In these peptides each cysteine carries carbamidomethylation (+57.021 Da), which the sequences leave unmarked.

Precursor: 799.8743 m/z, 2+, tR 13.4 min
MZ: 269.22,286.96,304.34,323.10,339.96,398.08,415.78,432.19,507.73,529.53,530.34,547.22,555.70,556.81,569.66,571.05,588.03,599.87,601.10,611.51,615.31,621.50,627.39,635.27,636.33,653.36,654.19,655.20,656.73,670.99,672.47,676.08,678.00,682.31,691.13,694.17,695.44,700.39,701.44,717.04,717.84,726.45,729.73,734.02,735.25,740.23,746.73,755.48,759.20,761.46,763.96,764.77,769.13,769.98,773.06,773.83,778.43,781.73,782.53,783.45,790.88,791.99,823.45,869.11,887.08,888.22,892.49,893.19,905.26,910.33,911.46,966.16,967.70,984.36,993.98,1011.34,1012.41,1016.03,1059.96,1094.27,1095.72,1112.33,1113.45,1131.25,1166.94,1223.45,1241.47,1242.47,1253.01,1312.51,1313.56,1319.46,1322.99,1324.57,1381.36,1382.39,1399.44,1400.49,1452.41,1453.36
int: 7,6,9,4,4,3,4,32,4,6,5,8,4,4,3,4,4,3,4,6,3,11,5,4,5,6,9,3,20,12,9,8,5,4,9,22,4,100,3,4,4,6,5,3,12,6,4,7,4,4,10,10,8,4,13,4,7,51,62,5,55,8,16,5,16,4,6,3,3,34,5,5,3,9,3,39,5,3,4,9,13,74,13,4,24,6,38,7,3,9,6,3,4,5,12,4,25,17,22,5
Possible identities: {"AQSAETTSEFDREK": "99%"}
Modified residues: none
Precursor error: +7.5 ppm
Share of listed intensity explained: 59%
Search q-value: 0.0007
Protein match: Chaperonin GroEL (groEL, A0A2T5I8C0)
Position in protein: 349-362
Taxon: Trichococcus patagoniensis
Observed mass: 1597.734 Da
Residues whose order the peaks leave open: R12-E13
What each peak is:
  286.96 b3
  339.96 b4-H2O
  432.19 y3
  547.22 y4
  571.05 b6-NH3
  588.03 b6
  621.50 y10++
  656.73 y11++
  670.99 b7-H2O
  676.08 y5-H2O
  694.17 y5
  700.39 y12++
  759.20 b8-NH3
  764.77 y13++
  790.88 p-H2O++
  823.45 y6
  887.08 b9-H2O
  893.19 y7-NH3
  905.26 b9
  910.33 y7
  911.46 y7 isotope
  1011.34 y8
  1012.41 y8 isotope
  1094.27 y9-H2O
  1112.33 y9
  1113.45 y9 isotope
  1223.45 y10-H2O
  1241.47 y10
  1242.47 y10 isotope
  1312.51 y11
  1313.56 y11 isotope
  1381.36 y12-H2O
  1399.44 y12
  1400.49 y12 isotope
  1452.41 b13
  1453.36 b13 isotope

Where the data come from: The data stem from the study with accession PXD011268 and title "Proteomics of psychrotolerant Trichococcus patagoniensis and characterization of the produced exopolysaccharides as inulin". The sample derives from Trichococcus patagoniensis. Recorded for this sample: strain: DSM 18806T; material: cells; treatment: growth at 0 °C; extract: French press lysate, in-gel tryptic digest; fraction: gel slice b. Cleavage enzyme: trypsin. Peptides were fragmented with CID and the spectra were recorded on LTQ Orbitrap. Fragment tolerance: 0.5 m/z.